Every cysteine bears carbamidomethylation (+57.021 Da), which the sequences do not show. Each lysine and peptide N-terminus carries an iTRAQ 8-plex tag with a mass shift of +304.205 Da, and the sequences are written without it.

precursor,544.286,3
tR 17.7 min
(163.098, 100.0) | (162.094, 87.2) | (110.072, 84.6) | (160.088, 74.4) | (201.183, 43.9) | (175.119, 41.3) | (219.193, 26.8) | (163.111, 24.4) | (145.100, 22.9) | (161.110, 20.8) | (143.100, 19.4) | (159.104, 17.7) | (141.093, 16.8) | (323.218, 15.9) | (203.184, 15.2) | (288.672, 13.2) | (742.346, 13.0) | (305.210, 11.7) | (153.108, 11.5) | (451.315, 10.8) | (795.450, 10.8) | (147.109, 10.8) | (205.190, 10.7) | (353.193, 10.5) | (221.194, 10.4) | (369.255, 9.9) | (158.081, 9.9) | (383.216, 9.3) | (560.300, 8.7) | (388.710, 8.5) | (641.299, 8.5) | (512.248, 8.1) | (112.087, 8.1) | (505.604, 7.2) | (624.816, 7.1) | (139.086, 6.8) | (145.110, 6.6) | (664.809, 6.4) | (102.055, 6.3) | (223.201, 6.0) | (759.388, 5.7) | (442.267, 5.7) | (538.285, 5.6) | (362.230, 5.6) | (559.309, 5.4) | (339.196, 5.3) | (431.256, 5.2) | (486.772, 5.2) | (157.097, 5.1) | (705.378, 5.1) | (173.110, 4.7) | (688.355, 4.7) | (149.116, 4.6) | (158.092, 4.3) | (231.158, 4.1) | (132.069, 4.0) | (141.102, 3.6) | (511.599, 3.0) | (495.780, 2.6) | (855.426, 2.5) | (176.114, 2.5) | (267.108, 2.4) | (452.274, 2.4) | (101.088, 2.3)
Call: RDQ(+0.98)ALTEEHAR (secure)
Molecular formula: C60[13C]7H111N22[15N]O24
Monoisotopic mass: 1629.8378 Da
Bond coverage: 9 of 10
From protein: Alpha-actinin-1 (ACTN1, P12814)
Protein positions: 614-624
Taxon: Homo sapiens
Precursor neutral mass: 1629.836 Da
Fragment assignments: E immonium 102.055; H immonium 110.072; R-NH3 immonium 112.087; y1-NH3 158.092; y1 175.119; b1^2 231.158; b2^2 288.672; intact tag 305.210; b3^2 353.193; y3 383.216; b4^2 388.710; b6-H2O^2 486.772; b6^2 495.780; y4 512.248; precursor-H2O^3 538.285; b2-NH3 559.309; b7^2 560.300; b8^2 624.816; y5 641.299; b3-NH3 688.355; b3 705.378; y6 742.346; b4-NH3 759.388; y7 855.426

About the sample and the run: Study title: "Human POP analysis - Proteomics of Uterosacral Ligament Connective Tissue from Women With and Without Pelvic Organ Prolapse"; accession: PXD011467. Species of origin: Homo sapiens. The sample: material: uterosacral ligament connective tissue. Protein cleavage by trypsin. The measurements were made on Q Exactive.